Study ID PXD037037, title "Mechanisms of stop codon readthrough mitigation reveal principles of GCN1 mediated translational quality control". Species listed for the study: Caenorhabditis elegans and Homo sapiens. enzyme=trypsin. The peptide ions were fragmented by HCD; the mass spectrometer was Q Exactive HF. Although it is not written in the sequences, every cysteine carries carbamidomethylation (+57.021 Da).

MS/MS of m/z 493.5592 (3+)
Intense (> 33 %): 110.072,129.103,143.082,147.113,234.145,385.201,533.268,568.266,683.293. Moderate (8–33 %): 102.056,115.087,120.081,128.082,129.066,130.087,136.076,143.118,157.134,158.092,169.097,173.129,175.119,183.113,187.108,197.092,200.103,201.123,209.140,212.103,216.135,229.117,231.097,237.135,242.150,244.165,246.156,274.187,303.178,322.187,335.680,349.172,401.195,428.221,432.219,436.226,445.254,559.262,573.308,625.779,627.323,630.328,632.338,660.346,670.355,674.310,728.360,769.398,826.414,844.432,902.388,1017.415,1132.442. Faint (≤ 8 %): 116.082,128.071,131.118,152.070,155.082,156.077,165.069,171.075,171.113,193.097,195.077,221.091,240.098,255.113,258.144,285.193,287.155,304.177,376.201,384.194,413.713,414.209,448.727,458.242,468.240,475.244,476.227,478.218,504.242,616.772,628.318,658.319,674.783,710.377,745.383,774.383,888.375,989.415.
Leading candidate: LDDVREGSEEDSK (almost certain)
Modifications: none
Calculated monoisotopic mass: 1477.6532 Da
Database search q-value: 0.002
Protein: Major facilitator superfamily (MFS) profile domain-containing protein (mct-6, O17328)
Species: Caenorhabditis elegans
Ions assigned: {"102.06": "imm(E)", "129.10": "y1-H2O+", "130.09": "y1-NH3+", "147.11": "y1+", "201.12": "a2+", "216.14": "y2-H2O+", "229.12": "b2+", "231.10": "y4-NH3++", "234.15": "y2+", "349.17": "y3+", "478.22": "y4+", "559.26": "y10-H2O++", "568.27": "y10++", "616.77": "y11-H2O++", "625.78": "y11++", "674.78": "y12-NH3++", "683.29": "y12++", "728.36": "b6+"}